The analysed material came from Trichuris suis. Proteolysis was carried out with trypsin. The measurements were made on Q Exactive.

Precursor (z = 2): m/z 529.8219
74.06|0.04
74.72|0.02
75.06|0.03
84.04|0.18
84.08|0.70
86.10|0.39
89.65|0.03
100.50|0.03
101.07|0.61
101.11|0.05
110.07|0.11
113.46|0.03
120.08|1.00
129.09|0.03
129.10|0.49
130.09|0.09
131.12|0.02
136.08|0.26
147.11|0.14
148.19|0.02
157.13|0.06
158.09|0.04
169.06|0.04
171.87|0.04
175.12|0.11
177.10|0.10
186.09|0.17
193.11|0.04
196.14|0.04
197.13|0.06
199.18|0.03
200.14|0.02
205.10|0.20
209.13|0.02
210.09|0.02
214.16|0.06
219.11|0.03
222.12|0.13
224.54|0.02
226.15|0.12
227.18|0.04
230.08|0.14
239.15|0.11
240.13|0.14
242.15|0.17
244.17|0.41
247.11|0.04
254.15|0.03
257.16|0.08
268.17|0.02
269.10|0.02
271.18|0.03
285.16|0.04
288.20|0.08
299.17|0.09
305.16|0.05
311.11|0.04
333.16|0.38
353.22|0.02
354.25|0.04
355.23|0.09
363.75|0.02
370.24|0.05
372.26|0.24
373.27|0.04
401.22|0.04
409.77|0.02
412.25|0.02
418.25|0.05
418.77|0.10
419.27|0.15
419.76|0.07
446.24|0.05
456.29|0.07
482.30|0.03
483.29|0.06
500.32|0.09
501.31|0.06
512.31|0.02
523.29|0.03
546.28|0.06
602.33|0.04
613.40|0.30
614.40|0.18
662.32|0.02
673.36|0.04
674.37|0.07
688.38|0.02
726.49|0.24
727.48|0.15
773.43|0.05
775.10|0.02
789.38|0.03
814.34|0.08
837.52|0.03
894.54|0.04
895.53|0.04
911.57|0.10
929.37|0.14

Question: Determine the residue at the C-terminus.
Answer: K = lysine.

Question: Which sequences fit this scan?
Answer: FGQILQKPK
Probability correct: 99%

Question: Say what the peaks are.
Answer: y1 (147.11) | y2 (244.17) | y3 (372.26) | y4 (500.32) | y5 (613.40) | y6 (726.49) | y6 2+ (363.75) | y8 (911.57) | y8 2+ (456.29) | b2 (205.10) | b3 (333.16) | b4 (446.24) | y1-H2O (129.10) | y1-NH3 (130.09) | y2-H2O (226.15) | y3-NH3 (355.23) | y4-H2O (482.30) | y4-NH3 (483.29) | y4-NH3 2+ (242.15) | y7-NH3 (837.52) | y7-NH3 2+ (419.27) | a2 (177.10) | a3 (305.16) | a4 (418.25) | internal GQ-CO (158.09) | internal GQ (186.09) | internal IL-CO (199.18) | internal IL (227.18) | internal QK (257.16) | internal GQI (299.17) | internal LQK (370.24) | internal GQIL (412.25) | imm. Q-NH3 (84.04) | imm. K-NH3 (84.08) | imm. L/I (86.10) | imm. Q (101.07) | imm. K (101.11) | imm. F (120.08)